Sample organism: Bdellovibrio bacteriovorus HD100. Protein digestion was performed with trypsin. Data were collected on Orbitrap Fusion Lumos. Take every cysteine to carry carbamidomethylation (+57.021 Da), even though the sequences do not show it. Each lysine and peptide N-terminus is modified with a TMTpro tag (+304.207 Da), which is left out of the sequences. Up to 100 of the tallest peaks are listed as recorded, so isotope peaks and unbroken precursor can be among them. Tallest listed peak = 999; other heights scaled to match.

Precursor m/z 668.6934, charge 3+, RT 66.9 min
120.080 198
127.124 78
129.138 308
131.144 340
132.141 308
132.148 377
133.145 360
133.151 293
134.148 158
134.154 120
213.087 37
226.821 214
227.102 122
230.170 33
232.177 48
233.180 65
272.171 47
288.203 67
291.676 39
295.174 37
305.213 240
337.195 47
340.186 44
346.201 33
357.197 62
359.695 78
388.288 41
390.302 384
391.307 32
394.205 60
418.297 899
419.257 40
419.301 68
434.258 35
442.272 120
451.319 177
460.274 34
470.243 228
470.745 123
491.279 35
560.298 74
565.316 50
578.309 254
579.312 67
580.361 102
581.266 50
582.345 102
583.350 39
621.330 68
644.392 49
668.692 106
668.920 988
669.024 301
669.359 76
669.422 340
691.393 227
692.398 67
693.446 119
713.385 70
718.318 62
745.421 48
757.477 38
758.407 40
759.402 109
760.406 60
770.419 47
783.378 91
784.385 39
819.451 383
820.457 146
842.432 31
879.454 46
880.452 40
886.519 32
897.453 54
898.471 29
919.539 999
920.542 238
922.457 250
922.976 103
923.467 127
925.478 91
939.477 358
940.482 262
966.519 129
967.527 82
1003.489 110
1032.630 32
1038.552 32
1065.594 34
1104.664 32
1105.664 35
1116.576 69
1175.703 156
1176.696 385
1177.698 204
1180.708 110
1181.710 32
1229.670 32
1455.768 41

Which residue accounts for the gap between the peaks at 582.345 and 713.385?
The difference is 131.040, which corresponds to methionine (M), residue mass 131.040.

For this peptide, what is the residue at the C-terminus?
The residue is arginine (R).

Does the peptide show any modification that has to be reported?
No, nothing to report.

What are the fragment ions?
272.171: y2 +PR
582.345: y5 +PGR
291.676: y5++
713.385: y6 +M
357.197: y6++
842.432: y7 +E
939.477: y8 +P
470.243: y8++
1038.552: y9 +V
434.258: b1 +E
491.279: b2 +G
578.309: b3 +S
691.393: b4 +L
819.451: b5 +Q
966.519: b6 +F
1065.594: b7 +V
565.316: y5-NH3
922.457: y8-NH3
560.298: b3-H2O
668.692: precursor+++
120.080: F immonium
305.213: intact tag
127.124: tag reporter
129.138: tag reporter
131.144: tag reporter
132.141: tag reporter
132.148: tag reporter
133.145: tag reporter
133.151: tag reporter
134.148: tag reporter
134.154: tag reporter
470.745: y8++ isotope
579.312: b3 isotope
583.350: y5 isotope
692.398: b4 isotope
820.457: b5 isotope
923.467: y8-NH3 isotope
940.482: y8 isotope
967.527: b6 isotope

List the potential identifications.
EGSLQFVPEMPGRPR
Match probability: 0.99

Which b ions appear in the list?
b1, b2, b3, b4, b5, b6 and b7.